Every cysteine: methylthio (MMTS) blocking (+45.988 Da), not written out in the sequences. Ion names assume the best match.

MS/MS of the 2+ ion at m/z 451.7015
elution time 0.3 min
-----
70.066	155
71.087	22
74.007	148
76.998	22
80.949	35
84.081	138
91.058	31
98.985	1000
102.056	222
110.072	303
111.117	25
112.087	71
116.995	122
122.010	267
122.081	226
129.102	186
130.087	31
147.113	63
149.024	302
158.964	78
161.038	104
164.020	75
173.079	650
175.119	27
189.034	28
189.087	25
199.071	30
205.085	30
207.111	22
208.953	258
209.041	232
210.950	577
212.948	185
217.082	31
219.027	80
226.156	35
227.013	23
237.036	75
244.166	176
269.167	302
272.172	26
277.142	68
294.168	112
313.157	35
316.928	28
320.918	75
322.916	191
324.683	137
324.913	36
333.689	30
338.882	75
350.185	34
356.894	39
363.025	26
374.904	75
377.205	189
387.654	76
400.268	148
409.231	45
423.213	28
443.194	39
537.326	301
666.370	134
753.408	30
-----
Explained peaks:
m/z 147.113: y1+
m/z 244.166: y2+
m/z 400.268: y3+
m/z 537.326: y4+
m/z 269.167: y4++
m/z 666.370: y5+
m/z 333.689: y5++
m/z 753.408: y6+
m/z 377.205: y6++
m/z 237.036: b2+
m/z 129.102: y1-H2O+
m/z 130.087: y1-NH3+
m/z 226.156: y2-H2O+
m/z 324.683: y5-H2O++
m/z 219.027: b2-H2O+
m/z 122.010: a1+
m/z 209.041: a2+
m/z 443.194: precursor-NH3++
m/z 423.213: internal EHR
m/z 70.066: imm(P)
m/z 84.081: imm(K-NH3)
m/z 102.056: imm(E)
m/z 110.072: imm(H)
m/z 112.087: imm(R-NH3)
Peptide: CSEHRPK 0.99
Formula: C35H59N13O11S2
Calculated monoisotopic mass: 901.3898 Da
Bond coverage: 6 of 6
Source protein: High mobility group protein B2 (HMGB2, P26583)
Protein positions: 106-112
Species: Homo sapiens
Neutral mass: 901.388 Da
Specificity: one end was not made by the enzyme

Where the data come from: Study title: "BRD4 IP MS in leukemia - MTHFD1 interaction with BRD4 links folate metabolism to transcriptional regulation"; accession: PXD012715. The biological material was derived from Homo sapiens. Experimental condition: material: nuclear extract of leukemia cells; extract: BRD4 immunopurification, on-bead digest. Proteins were digested with trypsin. Fragmentation was carried out by HCD, with Q Exactive as the instrument.